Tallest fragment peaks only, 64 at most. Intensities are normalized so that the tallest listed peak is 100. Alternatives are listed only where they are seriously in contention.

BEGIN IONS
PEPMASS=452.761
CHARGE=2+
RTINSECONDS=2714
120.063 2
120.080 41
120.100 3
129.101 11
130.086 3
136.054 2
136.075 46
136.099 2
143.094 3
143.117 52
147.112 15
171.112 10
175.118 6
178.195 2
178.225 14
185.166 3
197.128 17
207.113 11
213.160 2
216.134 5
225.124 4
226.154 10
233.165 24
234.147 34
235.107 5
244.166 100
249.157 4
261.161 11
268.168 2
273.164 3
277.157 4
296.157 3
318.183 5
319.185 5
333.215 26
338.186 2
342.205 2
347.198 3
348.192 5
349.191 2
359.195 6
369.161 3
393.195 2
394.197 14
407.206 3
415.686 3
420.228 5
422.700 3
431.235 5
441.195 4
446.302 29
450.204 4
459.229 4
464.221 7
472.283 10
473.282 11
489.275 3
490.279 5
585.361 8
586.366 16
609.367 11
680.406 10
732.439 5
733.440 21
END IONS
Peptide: (pyro)-QLAYIVSK
Probability: 99%
Lower-ranked matches: none
PTMs: cyclisation to pyroglutamate on the N-terminus; Elemental formula: C43H69N9O12; Monoisotopic mass: 903.5066 Da; Explained intensity: 33%; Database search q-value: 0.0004; Residues whose order the peaks leave open: Q1-L2
Explained peaks:
- y1-NH3, 130.09
- immonium Y, 136.08
- y1, 147.11
- a2, 197.13
- b2-H2O, 207.11
- y2-H2O, 216.13
- b2, 225.12
- y2, 234.15
- a3, 268.17
- b3, 296.16
- y3, 333.22
- int LAY, 348.19
- a4, 431.24
- y4, 446.30
- b4, 459.23
- y5, 609.37
- y6, 680.41

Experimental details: Derived from Pyropia haitanensis. Proteolysis was carried out with trypsin. Acquisition: HCD on Orbitrap Fusion Lumos.